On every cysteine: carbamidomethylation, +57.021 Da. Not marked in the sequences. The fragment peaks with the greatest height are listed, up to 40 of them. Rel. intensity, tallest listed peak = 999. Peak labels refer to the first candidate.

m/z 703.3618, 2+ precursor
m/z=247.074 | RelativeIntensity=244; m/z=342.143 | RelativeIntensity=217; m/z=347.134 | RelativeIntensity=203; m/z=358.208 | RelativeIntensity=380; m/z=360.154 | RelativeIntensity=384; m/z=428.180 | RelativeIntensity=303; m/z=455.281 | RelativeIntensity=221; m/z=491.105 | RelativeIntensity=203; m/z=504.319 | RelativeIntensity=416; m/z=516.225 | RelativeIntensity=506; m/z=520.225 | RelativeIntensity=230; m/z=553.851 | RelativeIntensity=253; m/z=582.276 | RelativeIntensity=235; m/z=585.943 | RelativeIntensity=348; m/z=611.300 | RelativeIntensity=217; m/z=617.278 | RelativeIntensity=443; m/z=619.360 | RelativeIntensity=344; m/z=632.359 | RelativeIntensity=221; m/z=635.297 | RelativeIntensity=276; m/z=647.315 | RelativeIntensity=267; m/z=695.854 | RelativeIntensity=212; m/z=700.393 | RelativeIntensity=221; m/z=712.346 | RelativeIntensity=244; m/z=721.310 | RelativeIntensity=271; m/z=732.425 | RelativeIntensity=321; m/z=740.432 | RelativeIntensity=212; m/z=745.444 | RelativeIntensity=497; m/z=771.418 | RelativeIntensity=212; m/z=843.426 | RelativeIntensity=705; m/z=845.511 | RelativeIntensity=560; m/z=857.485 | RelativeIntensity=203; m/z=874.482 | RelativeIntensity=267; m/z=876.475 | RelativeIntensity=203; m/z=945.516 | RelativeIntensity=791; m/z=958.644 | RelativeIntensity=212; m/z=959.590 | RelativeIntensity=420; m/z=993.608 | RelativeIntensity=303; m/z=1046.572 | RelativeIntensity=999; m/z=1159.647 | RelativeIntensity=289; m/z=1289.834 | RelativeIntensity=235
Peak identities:
247.074  b2
342.143  b3-H2O
360.154  b3
632.359  y6
745.444  y7
874.482  y8
945.516  y9
1046.572  y10
1159.647  y11
ID: DMLTAELSDILGK
How sure: 99%
Modifications: none
Chemical formula: C60H104N14O22S
Theoretical neutral mass: 1404.7170 Da
Mass error: -5.7 ppm
Share of listed intensity explained: 29%
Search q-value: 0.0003
From protein: Protein S100 (LOC109073027, A0A9Q9YYY6)
Precursor neutral mass: 1404.709 Da
Stretches of unproven order: D1-M2, S8-K13

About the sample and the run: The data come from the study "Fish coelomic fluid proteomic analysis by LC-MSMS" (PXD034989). Digestion of the proteins employed trypsin. Instrument for these spectra: timsTOF Pro.